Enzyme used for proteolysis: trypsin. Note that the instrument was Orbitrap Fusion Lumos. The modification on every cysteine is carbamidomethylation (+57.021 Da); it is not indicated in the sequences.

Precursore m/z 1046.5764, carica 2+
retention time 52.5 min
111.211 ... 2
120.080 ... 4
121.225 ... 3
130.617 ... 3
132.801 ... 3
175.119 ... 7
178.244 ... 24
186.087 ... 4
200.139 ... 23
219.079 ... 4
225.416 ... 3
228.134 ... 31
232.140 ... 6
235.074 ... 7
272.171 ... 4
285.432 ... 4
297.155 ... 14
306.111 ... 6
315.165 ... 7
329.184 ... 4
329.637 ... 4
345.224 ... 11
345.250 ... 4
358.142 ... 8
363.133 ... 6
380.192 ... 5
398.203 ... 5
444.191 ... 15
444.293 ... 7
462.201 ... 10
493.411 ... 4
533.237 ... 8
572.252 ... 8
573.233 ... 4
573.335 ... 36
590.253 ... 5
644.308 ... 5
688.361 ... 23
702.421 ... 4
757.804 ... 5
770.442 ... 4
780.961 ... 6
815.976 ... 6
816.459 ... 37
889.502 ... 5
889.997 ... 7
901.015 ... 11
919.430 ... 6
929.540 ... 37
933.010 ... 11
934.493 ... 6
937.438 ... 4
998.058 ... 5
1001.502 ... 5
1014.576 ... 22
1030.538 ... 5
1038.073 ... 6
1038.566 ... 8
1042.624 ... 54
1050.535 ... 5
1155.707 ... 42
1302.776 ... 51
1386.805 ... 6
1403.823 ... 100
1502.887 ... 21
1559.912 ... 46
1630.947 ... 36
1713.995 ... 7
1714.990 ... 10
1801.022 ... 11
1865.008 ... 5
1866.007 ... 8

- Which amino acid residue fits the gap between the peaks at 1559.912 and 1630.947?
  The interval measures 71.035 and matches alanine (A), residue mass 71.037.

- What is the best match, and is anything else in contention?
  {"NLSM(ox)AGVTFIIIKDEVLGR": "99%"}

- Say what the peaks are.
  {"120.080": "Imm-F", "175.119": "y1", "200.139": "a2", "219.079": "internal M(ox)A", "228.134": "b2", "232.140": "y2", "235.074": "internal SM(ox)", "297.155": "b3-18", "306.111": "internal SM(ox)A", "315.165": "b3", "329.184": "internal AGVT", "345.224": "y3", "363.133": "internal SM(ox)AG", "398.203": "b4-64", "444.191": "b4-18", "444.293": "y4", "462.201": "b4", "533.237": "b5", "572.252": "b6-18", "573.233": "b6-17", "573.335": "y5", "590.253": "b6", "688.361": "y6", "702.421": "y12^2", "815.976": "y15^2", "816.459": "y7", "889.502": "y16^2", "889.997": "y16^2 M+1", "901.015": "y17-64^2", "919.430": "b9-18", "929.540": "y8", "933.010": "y17^2", "937.438": "b9", "1014.576": "precursor-64^2", "1042.624": "y9", "1050.535": "b10", "1155.707": "y10", "1302.776": "y11", "1403.823": "y12", "1502.887": "y13", "1559.912": "y14", "1630.947": "y15", "1713.995": "y16-64", "1714.990": "y16-64 M+1", "1801.022": "y17-64", "1865.008": "y17", "1866.007": "y17 M+1"}